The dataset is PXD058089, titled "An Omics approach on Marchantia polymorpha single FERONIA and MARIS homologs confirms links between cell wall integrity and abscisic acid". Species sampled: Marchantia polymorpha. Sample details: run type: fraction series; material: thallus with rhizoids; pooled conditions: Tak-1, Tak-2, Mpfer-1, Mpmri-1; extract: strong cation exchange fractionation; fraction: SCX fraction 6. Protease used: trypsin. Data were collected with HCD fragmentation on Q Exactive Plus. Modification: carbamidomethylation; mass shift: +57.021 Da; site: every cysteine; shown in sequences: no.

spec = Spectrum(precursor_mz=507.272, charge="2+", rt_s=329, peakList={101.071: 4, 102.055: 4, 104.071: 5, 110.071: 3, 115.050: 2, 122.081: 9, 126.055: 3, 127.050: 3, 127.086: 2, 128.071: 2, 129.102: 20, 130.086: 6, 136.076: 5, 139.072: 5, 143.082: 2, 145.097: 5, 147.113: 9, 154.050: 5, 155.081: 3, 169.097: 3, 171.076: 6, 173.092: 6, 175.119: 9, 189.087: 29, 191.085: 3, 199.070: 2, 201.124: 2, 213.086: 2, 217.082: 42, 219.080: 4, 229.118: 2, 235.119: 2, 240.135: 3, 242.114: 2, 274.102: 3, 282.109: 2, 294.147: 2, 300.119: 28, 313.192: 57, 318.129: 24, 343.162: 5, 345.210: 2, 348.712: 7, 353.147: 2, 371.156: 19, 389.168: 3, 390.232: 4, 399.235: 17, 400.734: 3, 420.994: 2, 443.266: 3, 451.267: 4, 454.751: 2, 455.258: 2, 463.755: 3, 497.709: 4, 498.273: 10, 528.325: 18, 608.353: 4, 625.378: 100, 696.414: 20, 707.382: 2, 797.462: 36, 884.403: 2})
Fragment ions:
| m/z | ion |
|---|---|
| 175.119 | y1+ |
| 528.325 | y4+ |
| 625.378 | y5+ |
| 313.192 | y5++ |
| 696.414 | y6+ |
| 348.712 | y6++ |
| 797.462 | y7+ |
| 399.235 | y7++ |
| 463.755 | y8++ |
| 217.082 | b2+ |
| 318.129 | b3+ |
| 389.168 | b4+ |
| 608.353 | y5-NH3+ |
| 390.232 | y7-H2O++ |
| 454.751 | y8-H2O++ |
| 199.070 | b2-H2O+ |
| 300.119 | b3-H2O+ |
| 371.156 | b4-H2O+ |
| 189.087 | a2+ |
| 145.097 | internal TA-CO |
| 155.081 | internal TA-H2O |
| 169.097 | internal AP |
| 173.092 | internal TA |
| 451.267 | internal PPQK |
| 101.071 | imm Q |
| 102.055 | imm E |
Rank 1: SETAPPQKR - high, 99%
Share of listed intensity explained: 75%; Cleavages seen: 6 of 8; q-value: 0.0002; Taxon: Marchantia polymorpha; Precursor neutral mass: 1012.529 Da